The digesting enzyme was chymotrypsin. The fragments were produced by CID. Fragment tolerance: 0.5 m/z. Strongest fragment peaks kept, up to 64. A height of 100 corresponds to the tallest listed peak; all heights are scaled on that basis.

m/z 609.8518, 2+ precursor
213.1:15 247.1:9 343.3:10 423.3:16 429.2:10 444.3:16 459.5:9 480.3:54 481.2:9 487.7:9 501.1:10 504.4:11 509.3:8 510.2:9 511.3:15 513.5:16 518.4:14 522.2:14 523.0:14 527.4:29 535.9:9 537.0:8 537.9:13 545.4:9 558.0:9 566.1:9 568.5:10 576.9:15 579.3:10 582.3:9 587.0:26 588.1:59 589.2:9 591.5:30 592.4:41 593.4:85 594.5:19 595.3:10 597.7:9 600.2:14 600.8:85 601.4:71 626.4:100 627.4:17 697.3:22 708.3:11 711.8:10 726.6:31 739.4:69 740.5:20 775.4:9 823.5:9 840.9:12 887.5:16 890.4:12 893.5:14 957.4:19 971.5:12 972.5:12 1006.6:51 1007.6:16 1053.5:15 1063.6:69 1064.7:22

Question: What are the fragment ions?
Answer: b6 626.4; y6 593.4; parent-H2O²⁺ 600.8; b7 739.4; b11 1063.6; y5 480.3; b10 1006.6; b11+i 1064.7; b7+i 740.5; y6+i 594.5; b6+i 627.4; b10+i 1007.6; b5 511.3; y2 213.1; b9 893.5; y7 708.3; y5+i 481.2

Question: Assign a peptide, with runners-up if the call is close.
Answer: RAVAIDLPGLGH
Posterior probability: 99%

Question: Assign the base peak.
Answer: m/z 626.4 = b6; the first 6 residues (RAVAID), charge 1+.

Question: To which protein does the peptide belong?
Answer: Putative protein-lysine deacylase ABHD14B (ABHD14B, Q96IU4), residues 63 to 74.

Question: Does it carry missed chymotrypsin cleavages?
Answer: Yes; the enzyme missed 1, after L10.